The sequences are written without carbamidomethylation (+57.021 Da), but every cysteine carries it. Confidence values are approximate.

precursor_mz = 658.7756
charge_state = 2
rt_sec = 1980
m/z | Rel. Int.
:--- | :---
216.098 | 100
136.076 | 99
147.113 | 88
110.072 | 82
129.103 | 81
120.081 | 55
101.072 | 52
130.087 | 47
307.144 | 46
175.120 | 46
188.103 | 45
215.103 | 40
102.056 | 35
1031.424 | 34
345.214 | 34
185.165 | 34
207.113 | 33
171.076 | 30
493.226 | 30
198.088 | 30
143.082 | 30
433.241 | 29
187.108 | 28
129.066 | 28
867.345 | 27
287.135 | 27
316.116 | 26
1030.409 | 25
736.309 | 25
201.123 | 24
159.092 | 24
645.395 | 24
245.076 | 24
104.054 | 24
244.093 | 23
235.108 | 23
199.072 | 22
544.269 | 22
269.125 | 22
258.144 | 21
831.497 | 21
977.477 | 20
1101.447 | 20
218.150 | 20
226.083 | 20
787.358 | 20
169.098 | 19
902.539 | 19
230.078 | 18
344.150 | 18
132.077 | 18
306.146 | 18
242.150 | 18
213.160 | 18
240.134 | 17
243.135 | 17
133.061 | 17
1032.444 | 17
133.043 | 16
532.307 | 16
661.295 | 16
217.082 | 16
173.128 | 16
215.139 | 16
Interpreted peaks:
  147.113 y1
  307.144 y2
  493.226 y3
  736.309 y5
  867.345 y6
  1030.409 y7
  1101.447 y8
  216.098 b2
  287.135 b3
  129.103 y1-18
  130.087 y1-17
  198.088 b2-18
  199.072 b2-17
  269.125 b3-18
  188.103 a2
  102.056 immonium E
  104.054 immonium M
  133.043 immonium C(cam)
  136.076 immonium Y
  159.092 immonium W
Best hit: NTAYMNEWCK (99%)
Modifications: only the fixed ones; Elemental formula: C56H81N15O18S2; Precursor mass error: +3.1 ppm; Intensity explained: 42%; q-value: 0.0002; Measured neutral mass: 1315.537 Da; Stretches of unproven order: N1-T2, N6-E7
Looks chimeric with: VDEAASVLVSAQK, charge 2, m/z 658.86; its peaks: b2 215.103, y4 433.241, y5 532.307, y6 645.395, y8 831.497

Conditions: Digestion protease: trypsin. The technique used to fragment the peptides was HCD.